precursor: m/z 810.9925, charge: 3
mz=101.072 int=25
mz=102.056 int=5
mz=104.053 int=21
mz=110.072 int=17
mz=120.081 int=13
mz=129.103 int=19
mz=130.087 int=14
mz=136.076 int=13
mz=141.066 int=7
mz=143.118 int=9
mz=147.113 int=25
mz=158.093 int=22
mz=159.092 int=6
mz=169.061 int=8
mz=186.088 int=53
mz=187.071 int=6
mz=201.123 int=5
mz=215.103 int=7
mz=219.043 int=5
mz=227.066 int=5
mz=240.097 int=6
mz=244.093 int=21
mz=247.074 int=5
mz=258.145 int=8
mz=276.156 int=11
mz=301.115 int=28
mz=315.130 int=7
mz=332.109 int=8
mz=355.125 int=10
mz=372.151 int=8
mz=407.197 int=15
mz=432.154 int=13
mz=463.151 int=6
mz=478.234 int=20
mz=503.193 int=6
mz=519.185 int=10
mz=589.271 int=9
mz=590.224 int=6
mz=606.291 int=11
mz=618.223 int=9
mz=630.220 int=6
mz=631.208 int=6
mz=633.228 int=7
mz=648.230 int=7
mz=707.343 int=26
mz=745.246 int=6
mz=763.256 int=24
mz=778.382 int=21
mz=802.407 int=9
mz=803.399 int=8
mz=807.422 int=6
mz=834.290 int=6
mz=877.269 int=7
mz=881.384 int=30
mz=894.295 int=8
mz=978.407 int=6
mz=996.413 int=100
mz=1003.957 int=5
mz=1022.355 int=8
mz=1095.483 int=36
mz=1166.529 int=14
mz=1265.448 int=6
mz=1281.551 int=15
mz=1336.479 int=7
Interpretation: NADMSEDMQQDAVDCATQAMEK
Conf.: 99%
PTMs: none
Error: +4.6 ppm
Intensity explained: 83%
Bonds covered: 20 of 21
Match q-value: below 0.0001
Protein: Dynein light chain 2, cytoplasmic (Dynll2, Q9D0M5)
Position in protein: 10-31
Taxon: Mus musculus
What each peak is:
* 147.113 = y1
* 276.156 = y2
* 407.197 = y3
* 478.234 = y4
* 606.291 = y5
* 707.343 = y6
* 778.382 = y7
* 881.384 = y8
* 996.413 = y9
* 1095.483 = y10
* 1166.529 = y11
* 1281.551 = y12
* 186.088 = b2
* 301.115 = b3
* 432.154 = b4
* 519.185 = b5
* 648.230 = b6
* 763.256 = b7
* 894.295 = b8
* 1022.355 = b9
* 1265.448 = b11
* 1336.479 = b12
* 129.103 = y1-H2O
* 130.087 = y1-NH3
* 258.145 = y2-H2O
* 589.271 = y5-NH3
* 978.407 = y9-H2O
* 169.061 = b2-NH3
* 630.220 = b6-H2O
* 631.208 = b6-NH3
* 745.246 = b7-H2O
* 877.269 = b8-NH3
* 158.093 = a2
* 187.071 = int(AD)
* 215.103 = int(VD)
* 219.043 = int(DC)
* 244.093 = int(QD)
* 247.074 = int(DM)
* 315.130 = int(QDA)
* 332.109 = int(SED)
* 372.151 = int(QQD)
* 463.151 = int(DMSE)
* 503.193 = int(DMQQ)
* 101.072 = imm(Q)
* 102.056 = imm(E)
* 104.053 = imm(M)

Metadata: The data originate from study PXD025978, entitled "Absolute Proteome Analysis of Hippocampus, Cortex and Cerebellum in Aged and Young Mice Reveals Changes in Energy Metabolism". Sampled organism(s): Mus musculus. Sample details: strain: C57BL/10J; extract: SDS lysate, MED FASP LysC and trypsin digest. For digestion, trypsin was used. The measurements used Q Exactive HF as the mass spectrometer and HCD for fragmentation.